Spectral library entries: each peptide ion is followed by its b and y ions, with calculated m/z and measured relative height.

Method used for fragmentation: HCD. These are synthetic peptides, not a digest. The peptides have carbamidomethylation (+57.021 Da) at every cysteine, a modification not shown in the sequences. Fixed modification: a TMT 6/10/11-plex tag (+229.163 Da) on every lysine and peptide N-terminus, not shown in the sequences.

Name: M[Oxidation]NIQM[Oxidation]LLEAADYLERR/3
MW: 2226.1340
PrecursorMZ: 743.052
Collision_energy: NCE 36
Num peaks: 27
166.114 38 y2++
175.119 26 y1+
287.177 2 y4++
331.220 12 y2+
368.709 100 y5++
377.206 3 b1+
426.222 4 y6++
460.263 2 y3+
461.741 3 y7++
491.249 5 b2+
497.259 19 y8++
561.781 3 y9++
573.347 2 y4+
604.333 8 b3+
618.323 3 y10++
674.865 4 y11++
732.391 9 b4+
736.410 9 y5+
748.382 1 y12++
851.437 3 y6+
879.427 5 b5+
922.474 4 y7+
925.975 2 y15++
992.511 3 b6+
993.511 6 y8+
1122.554 4 y9+
1235.638 2 y10+

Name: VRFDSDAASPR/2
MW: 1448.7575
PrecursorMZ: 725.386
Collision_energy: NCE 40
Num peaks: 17
175.119 34 y1+
272.172 21 y2+
329.239 13 b1+
475.251 30 b6++
485.340 10 b2+
501.278 100 y5+
510.769 16 b7++
546.288 9 b8++
589.804 8 b9++
638.330 4 b10++
703.337 30 y7+
747.435 31 b4+
949.494 48 b6+
965.432 9 y9+
1020.531 10 b7+
1091.568 8 b8+
1178.600 6 b9+

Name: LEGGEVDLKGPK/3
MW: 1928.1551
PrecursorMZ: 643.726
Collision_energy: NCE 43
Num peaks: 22
343.254 55 b1+
376.276 36 y1+
444.308 34 y4++
472.297 46 b2+
473.328 57 y2+
500.850 85 y5++
529.318 12 b3+
530.350 100 y3+
558.363 13 y6++
586.340 22 b4+
607.897 7 y7++
700.414 11 b9++
700.929 11 y9++
715.382 53 b5+
728.924 9 b10++
729.440 16 y10++
793.961 10 y11++
814.451 14 b6+
929.478 89 b7+
1000.692 4 y5+
1042.562 13 b8+
1115.719 4 y6+

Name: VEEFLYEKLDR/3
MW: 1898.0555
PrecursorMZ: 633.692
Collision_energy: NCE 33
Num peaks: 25
175.119 51 y1+
290.146 1 y2+
329.239 8 b1+
380.748 17 y4++
403.230 1 y3+
445.269 1 y5++
458.281 9 b2+
526.801 6 y6++
583.343 4 y7++
587.324 16 b3+
656.877 16 y8++
721.398 9 y9++
734.392 22 b4+
748.924 17 b8++
760.488 1 y4+
785.919 21 y10++
805.466 5 b9++
847.476 15 b5+
862.979 100 b10++
889.530 3 y5+
1010.540 5 b6+
1052.594 5 y6+
1139.582 5 b7+
1165.678 2 y7+
1570.831 2 y10+

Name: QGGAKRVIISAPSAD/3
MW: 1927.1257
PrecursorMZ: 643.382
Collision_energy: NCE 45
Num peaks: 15
134.045 57 y1+
205.082 46 y2+
292.114 16 y3+
358.229 37 b1+
389.167 49 y4+
415.250 11 b2+
450.787 20 b5++
472.272 14 b3+
528.838 37 b6++
578.372 35 b7++
634.914 64 b8++
691.456 52 b9++
734.972 100 b10++
770.490 33 b11++
1539.974 6 b11+